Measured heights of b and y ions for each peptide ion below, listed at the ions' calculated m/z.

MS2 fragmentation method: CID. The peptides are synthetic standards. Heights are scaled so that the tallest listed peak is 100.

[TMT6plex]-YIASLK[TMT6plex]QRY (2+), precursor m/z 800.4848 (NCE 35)
393.2336:45.2 (b1)
466.2408:7.1 (y3)
506.3176:35.7 (b2)
512.3110:2.4 (y6++)
547.8296:4.8 (y7++)
567.8680:11.9 (b6++)
577.3547:23.8 (b3)
604.3716:9.5 (y8++)
631.8973:14.3 (b7++)
664.3867:16.7 (b4)
709.9478:100.0 (b8++)
777.4708:19.0 (b5)
823.4988:16.7 (y4)
936.5828:11.9 (y5)
1023.6149:35.7 (y6)
1094.6520:59.5 (y7)
1134.7288:7.1 (b6)
1207.7361:50.0 (y8)
1262.7872:7.1 (b7)

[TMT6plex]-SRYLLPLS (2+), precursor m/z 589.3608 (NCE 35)
219.1339:2.0 (y2)
316.1867:20.0 (y3)
317.2022:3.0 (b1)
375.2290:14.0 (b4++)
429.2708:4.0 (y4)
431.2633:5.0 (y7++)
431.7710:45.0 (b5++)
473.3033:8.0 (b2)
480.2974:100.0 (b6++)
536.8395:95.0 (b7++)
636.3667:2.0 (b3)
705.4182:1.0 (y6)
749.4507:11.0 (b4)
861.5193:4.0 (y7)
862.5348:63.0 (b5)
1072.6716:2.0 (b7)

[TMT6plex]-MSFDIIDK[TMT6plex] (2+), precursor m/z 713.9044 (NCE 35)
359.2390:3.0 (y4++)
361.2107:19.0 (b1)
376.2757:92.0 (y1)
448.2427:16.0 (b2)
490.2867:1.0 (y6++)
491.3027:19.0 (y2)
595.3112:13.0 (b3)
604.3867:19.0 (y3)
710.3381:8.0 (b4)
717.4708:4.0 (y4)
823.4221:21.0 (b5)
832.4977:14.0 (y5)
936.5062:18.0 (b6)
979.5662:13.0 (y6)
1051.5332:100.0 (b7)
1066.5981:29.0 (y7)

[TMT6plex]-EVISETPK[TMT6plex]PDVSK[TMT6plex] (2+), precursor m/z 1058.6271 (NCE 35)
359.2128:21.0 (b1)
376.2757:9.0 (y1)
458.2812:30.0 (b2)
463.3078:12.0 (y2)
562.3762:63.0 (y3)
571.3653:35.0 (b3)
614.8869:20.0 (y7++)
658.3973:20.0 (b4)
665.4108:20.0 (y8++)
671.9028:7.0 (b8++)
677.4031:3.0 (y4)
729.9321:4.0 (y9++)
773.4481:16.0 (y10++)
774.4559:73.0 (y5)
777.9426:58.0 (b10++)
787.4399:50.0 (b5)
827.4768:4.0 (b11++)
829.9901:9.0 (y11++)
870.9929:18.0 (b12++)
879.5243:25.0 (y12++)
888.4876:61.0 (b6)
985.5403:3.0 (b7)
1131.7137:5.0 (y6)
1228.7666:100.0 (y7)
1329.8142:46.0 (y8)
1342.7982:44.0 (b8)
1458.8568:11.0 (y9)
1545.8888:31.0 (y10)
1554.8779:46.0 (b10)
1653.9464:7.0 (b11)
1658.9729:13.0 (y11)
1740.9784:4.0 (b12)
1758.0414:7.0 (y12)

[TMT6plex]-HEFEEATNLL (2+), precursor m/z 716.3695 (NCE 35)
451.2163:2.0 (b5++)
486.7349:6.0 (b6++)
537.2587:5.0 (b7++)
594.2802:28.0 (b8++)
643.3401:2.0 (b3)
650.8222:100.0 (b9++)
660.3563:1.0 (y6)
772.3827:3.0 (b4)
901.4253:4.0 (b5)
972.4624:6.0 (b6)
1073.5101:4.0 (b7)
1187.5530:2.0 (b8)

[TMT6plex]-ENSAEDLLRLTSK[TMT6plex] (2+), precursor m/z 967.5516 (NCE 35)
359.2128:7.0 (b1)
376.2757:6.0 (y1)
463.3078:9.0 (y2)
473.2557:7.0 (b2)
473.8160:1.0 (y6++)
530.3580:20.0 (y7++)
560.2878:7.0 (b3)
564.3555:7.0 (y3)
587.8715:10.0 (y8++)
629.3354:3.0 (b9++)
631.3249:9.0 (b4)
677.4395:17.0 (y4)
685.8775:2.0 (b10++)
687.9113:2.0 (y10++)
731.4274:6.0 (y11++)
736.4013:2.0 (b11++)
760.3675:21.0 (b5)
779.9174:15.0 (b12++)
788.4488:53.0 (y12++)
833.5406:9.0 (y5)
875.3944:100.0 (b6)
946.6247:18.0 (y6)
988.4785:7.0 (b7)
1059.7087:96.0 (y7)
1101.5625:8.0 (b8)
1174.7357:19.0 (y8)
1257.6637:9.0 (b9)
1303.7783:6.0 (y9)
1370.7477:3.0 (b10)
1374.8154:5.0 (y10)
1461.8474:5.0 (y11)
1471.7954:4.0 (b11)
1558.8274:5.0 (b12)
1575.8904:8.0 (y12)

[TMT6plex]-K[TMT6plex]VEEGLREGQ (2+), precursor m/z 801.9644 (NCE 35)
394.6985:1.0 (y7++)
459.2198:5.0 (y8++)
489.2416:9.0 (y4)
501.3052:11.0 (b5++)
557.8472:21.0 (b6++)
587.4281:57.0 (b1)
602.3256:10.0 (y5)
635.8978:46.0 (b7++)
659.3471:100.0 (y6)
686.4965:59.0 (b2)
700.4191:50.0 (b8++)
728.9298:95.0 (b9++)
815.5391:59.0 (b3)
917.4323:26.0 (y8)
944.5817:77.0 (b4)
1001.6031:10.0 (b5)
1016.5007:39.0 (y9)
1114.6873:15.0 (b6)
1270.7883:2.0 (b7)
1456.8524:3.0 (b9)

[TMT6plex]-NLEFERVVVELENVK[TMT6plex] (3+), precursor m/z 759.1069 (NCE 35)
344.2131:12.7 (b1)
359.7185:1.4 (y4++)
376.2757:40.8 (y1)
416.2605:4.2 (y5++)
457.2972:11.3 (b2)
475.3441:22.5 (y2)
509.7796:26.8 (b6++)
559.3138:12.7 (b7++)
586.3398:38.0 (b3)
589.3871:45.1 (y3)
608.8480:28.2 (b8++)
658.3822:25.3 (b9++)
707.4350:54.9 (y10++)
718.4297:33.8 (y4)
722.9035:100.0 (b10++)
733.4082:14.1 (b4)
779.4456:28.2 (b11++)
831.5137:43.7 (y5)
843.9669:70.4 (b12++)
845.4905:52.1 (y12++)
862.4508:22.5 (b5)
900.9883:77.4 (b13++)
910.0118:16.9 (y13++)
950.5225:33.8 (b14++)
960.5563:25.3 (y6)
966.5538:29.6 (y14++)
1059.6248:91.6 (y7)
1158.6931:7.0 (y8)
1216.6887:5.6 (b8)
1257.7616:9.9 (y9)
1315.7572:5.6 (b9)
1444.7998:5.6 (b10)
1557.8838:2.8 (b11)
1686.9264:2.8 (b12)

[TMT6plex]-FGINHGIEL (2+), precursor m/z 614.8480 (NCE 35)
261.1445:1.0 (y2)
377.2386:1.0 (b1)
399.7266:13.0 (b5++)
428.2374:77.0 (b6++)
484.7794:58.0 (b7++)
547.3442:3.0 (b3)
549.3007:100.0 (b8++)
568.3090:5.0 (y5)
661.3871:11.0 (b4)
682.3519:1.0 (y6)
798.4460:12.0 (b5)
855.4675:4.0 (b6)
968.5515:3.0 (b7)

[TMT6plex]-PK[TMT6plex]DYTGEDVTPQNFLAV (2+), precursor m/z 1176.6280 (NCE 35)
682.8585:9.0 (b8++)
684.4809:4.0 (b2)
732.3928:7.0 (b9++)
782.9166:18.0 (b10++)
788.4301:18.0 (y7)
799.5078:33.0 (b3)
889.4778:5.0 (y8)
895.4723:7.0 (b12++)
952.4937:18.0 (b13++)
962.5712:5.0 (b4)
988.5462:2.0 (y9)
1013.5201:5.0 (y16++)
1026.0280:100.0 (b14++)
1063.6188:5.0 (b5)
1082.5699:88.0 (b15++)
1103.5731:1.0 (y10)
1118.0885:69.0 (b16++)
1120.6403:4.0 (b6)
1249.6829:9.0 (b7)
1364.7098:25.0 (b8)
1463.7782:22.0 (b9)
1553.7482:3.0 (y14)
1564.8259:54.0 (b10)
1789.9373:2.0 (b12)

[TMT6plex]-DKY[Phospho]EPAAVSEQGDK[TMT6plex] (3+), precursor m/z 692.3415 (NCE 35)
338.6950:5.0 (y4++)
345.1971:7.0 (b1)
358.6645:2.0 (b3++)
376.2757:28.0 (y1)
403.2163:3.0 (y5++)
423.1858:2.0 (b4++)
446.7323:13.0 (y6++)
473.2921:12.0 (b2)
491.3027:18.0 (y2)
496.2665:14.0 (y7++)
507.2308:9.0 (b6++)
531.7851:17.0 (y8++)
542.7493:34.0 (b7++)
548.3242:58.0 (y3)
567.3036:4.0 (y9++)
592.2835:100.0 (b8++)
615.8300:22.0 (y10++)
635.7996:27.0 (b9++)
676.3827:49.0 (y4)
680.3513:32.0 (y11++)
700.3209:7.0 (b10++)
716.3218:5.0 (b3)
764.3501:65.0 (b11++)
792.8608:34.0 (b12++)
801.8661:5.0 (y12++)
805.4253:14.0 (y5)
845.3644:12.0 (b4)
850.3743:18.0 (b13++)
865.9136:2.0 (y13++)
892.4573:55.0 (y6)
942.4171:3.0 (b5)
991.5258:9.0 (y7)
1013.4542:15.0 (b6)
1062.5629:3.0 (y8)
1084.4913:12.0 (b7)
1183.5598:13.0 (b8)
1399.6344:2.0 (b10)